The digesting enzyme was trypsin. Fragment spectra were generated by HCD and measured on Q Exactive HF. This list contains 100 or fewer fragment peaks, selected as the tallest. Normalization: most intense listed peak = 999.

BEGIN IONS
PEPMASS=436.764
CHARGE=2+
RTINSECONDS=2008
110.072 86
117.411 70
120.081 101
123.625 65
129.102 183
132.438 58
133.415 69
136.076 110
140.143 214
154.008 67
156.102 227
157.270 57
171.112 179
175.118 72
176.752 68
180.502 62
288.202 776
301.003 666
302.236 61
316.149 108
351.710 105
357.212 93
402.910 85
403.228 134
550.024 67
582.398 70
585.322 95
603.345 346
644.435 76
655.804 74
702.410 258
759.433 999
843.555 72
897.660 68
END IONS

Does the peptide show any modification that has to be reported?
Yes, specifically lactylation on K4.

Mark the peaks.
175.118 y1 +R, 288.202 y2 +I, 403.228 y3 +D, 603.345 y4 +K[Lactyl], 702.410 y5 +V, 351.710 y5(2+), 759.433 y6 +G, 171.112 b2 +IG, 585.322 b5 +VK[Lactyl]D, 316.149 int K[Lactyl]D, 357.212 int GVK[Lactyl]

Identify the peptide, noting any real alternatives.
IGVK[Lactyl]DIR
How sure: 0.90

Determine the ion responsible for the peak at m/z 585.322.
m/z 585.322: b5, the first 5 residues (IGVKD), charge 1+.

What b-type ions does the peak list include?
b2 and b5.

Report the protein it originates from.
Luciferin 4-monooxygenase (LOC113208062, A0A6J1SHL7, Frankliniella occidentalis), residues 328 to 334 (not unique: other genes encoding it, 1).

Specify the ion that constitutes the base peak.
m/z 759.433 is assigned as y6, that is, the last 6 residues (GVKDIR), charge 1+.